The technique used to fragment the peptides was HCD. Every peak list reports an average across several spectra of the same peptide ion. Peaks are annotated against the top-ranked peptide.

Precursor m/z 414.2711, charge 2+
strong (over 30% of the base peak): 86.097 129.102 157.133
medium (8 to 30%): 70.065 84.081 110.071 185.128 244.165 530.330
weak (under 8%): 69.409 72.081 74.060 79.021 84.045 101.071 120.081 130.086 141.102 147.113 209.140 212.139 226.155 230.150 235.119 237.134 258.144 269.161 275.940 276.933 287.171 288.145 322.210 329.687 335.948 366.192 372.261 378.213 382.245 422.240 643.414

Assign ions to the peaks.
y1 at 147.113, y2 at 244.165, y3 at 372.261, y5 at 530.330, y6 at 643.414, y6++ at 322.210, b2 at 185.128, y1-H2O at 129.102, y1-NH3 at 130.086, y2-H2O at 226.155, a2 at 157.133, internal TK-H2O at 212.139, internal TK at 230.150, internal GTK-H2O at 269.161, internal GTK at 287.171, imm P at 70.065, imm T at 74.060, imm K-NH3 at 84.081, imm L/I at 86.097

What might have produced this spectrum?
1. LALGTKPK - high, 99%

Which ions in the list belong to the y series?
y1, y2, y3, y5 and y6.